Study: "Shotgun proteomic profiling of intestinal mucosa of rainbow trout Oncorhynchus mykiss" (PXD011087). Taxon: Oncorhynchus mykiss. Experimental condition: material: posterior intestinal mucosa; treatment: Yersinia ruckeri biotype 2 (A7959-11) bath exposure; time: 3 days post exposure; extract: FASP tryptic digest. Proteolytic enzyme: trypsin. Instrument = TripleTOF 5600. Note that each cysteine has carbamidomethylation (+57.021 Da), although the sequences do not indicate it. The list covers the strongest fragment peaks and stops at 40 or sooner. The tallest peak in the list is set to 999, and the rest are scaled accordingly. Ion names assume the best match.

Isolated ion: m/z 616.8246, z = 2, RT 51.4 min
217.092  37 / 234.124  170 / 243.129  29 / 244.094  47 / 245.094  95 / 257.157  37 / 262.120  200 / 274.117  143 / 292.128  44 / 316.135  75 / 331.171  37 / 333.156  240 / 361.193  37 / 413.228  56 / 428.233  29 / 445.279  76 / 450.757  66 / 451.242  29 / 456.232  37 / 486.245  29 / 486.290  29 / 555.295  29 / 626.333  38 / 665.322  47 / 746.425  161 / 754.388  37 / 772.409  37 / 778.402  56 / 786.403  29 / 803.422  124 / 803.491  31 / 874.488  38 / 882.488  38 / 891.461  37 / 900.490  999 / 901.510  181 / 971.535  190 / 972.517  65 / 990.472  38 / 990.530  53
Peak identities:
m/z 445.279: y4
m/z 746.425: y7
m/z 900.490: y9
m/z 450.757: y9(2+)
m/z 971.535: y10
m/z 262.120: b2
m/z 333.156: b3
m/z 245.094: b2-NH3
m/z 316.135: b3-NH3
m/z 234.124: a2
Top hit: NFAPGPGFGIQK
Certainty: good, 90%
Elemental formula: C58H85N15O15
Theoretical neutral mass: 1231.6350 Da
Precursor mass error: -0.3 ppm
Bond coverage: 4 of 11
Observed mass: 1231.635 Da
Order not fixed by the main ion series: N1-F2, P4-G5, P6-F8, G9-K12